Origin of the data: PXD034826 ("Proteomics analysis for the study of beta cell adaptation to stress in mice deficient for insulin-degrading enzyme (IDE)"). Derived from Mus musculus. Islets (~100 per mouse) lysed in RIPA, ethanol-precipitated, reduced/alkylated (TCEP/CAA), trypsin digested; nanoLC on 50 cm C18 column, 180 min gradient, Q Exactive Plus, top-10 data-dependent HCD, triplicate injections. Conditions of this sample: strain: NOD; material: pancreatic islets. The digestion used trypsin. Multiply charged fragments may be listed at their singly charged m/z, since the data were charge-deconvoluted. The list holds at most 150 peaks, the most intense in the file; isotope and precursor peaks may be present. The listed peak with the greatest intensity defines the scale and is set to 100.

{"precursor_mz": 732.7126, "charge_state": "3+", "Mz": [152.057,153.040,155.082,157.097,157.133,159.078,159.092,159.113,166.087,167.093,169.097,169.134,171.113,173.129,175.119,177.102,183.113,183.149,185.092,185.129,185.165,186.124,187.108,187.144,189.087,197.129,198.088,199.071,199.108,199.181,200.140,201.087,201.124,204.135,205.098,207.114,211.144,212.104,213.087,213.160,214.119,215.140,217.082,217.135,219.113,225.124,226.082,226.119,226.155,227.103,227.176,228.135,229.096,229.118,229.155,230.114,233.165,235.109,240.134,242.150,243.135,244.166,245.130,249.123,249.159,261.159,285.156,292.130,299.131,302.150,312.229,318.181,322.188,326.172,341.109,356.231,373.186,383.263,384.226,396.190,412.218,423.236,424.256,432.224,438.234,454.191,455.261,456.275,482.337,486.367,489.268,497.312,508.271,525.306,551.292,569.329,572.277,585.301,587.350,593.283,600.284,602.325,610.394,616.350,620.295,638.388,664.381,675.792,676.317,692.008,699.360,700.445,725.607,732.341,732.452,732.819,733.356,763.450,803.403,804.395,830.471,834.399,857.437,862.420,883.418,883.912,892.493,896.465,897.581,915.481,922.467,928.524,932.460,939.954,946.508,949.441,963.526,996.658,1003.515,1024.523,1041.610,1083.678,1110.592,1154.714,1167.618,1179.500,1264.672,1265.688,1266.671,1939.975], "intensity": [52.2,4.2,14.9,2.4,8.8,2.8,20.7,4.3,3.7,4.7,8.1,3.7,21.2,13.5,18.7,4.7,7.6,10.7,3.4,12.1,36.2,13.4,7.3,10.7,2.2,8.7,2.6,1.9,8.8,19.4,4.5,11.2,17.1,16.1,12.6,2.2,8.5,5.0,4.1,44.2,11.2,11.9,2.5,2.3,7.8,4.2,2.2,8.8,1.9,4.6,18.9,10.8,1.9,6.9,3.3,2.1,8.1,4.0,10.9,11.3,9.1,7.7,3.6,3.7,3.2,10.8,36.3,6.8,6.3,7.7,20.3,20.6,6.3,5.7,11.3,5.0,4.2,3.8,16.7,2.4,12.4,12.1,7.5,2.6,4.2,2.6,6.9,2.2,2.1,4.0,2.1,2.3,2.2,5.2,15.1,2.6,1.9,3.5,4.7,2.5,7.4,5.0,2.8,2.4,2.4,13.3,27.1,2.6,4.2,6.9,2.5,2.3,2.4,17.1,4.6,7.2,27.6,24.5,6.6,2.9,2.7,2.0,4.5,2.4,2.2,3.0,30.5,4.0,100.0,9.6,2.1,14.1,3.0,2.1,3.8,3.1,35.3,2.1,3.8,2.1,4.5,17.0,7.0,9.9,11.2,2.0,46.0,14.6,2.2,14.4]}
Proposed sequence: AVNVAFLGC[+57.0215]PGFAEVLQTFR (high, 99%)
Mods: carbamidomethylation on C9; Elemental formula: C101H154N26O27S; Monoisotopic mass: 2195.1197 Da; Share of listed intensity explained: 26%; Cleavages seen: 16 of 19; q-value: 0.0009; Protein match: D-2-hydroxyglutarate dehydrogenase, mitochondrial (D2hgdh, Q8CIM3); Protein positions: 292-311; Neutral mass: 2195.116 Da; Residues whose order the peaks leave open: A1-V2, L7-C9
Interpreted peaks:
| m/z | ion |
|---|---|
| 171.11 | b2 |
| 175.12 | y1 |
| 285.16 | b3 |
| 302.15 | int. PGF |
| 318.18 | int. VAF |
| 322.19 | y2 |
| 356.23 | a4 |
| 373.19 | int. PGFA |
| 384.23 | b4 |
| 423.24 | y3 |
| 432.22 | int. NVAF |
| 438.23 | b5-NH3 |
| 455.26 | b5 |
| 551.29 | y4 |
| 585.30 | b6-NH3 |
| 602.33 | b6 |
| 664.38 | y5 |
| 763.45 | y6 |
| 892.49 | y7 |
| 932.46 | b9 |
| 946.51 | y8-NH3 |
| 963.53 | y8 |
| 1110.59 | y9 |
| 1167.62 | y10 |
| 1264.67 | y11 |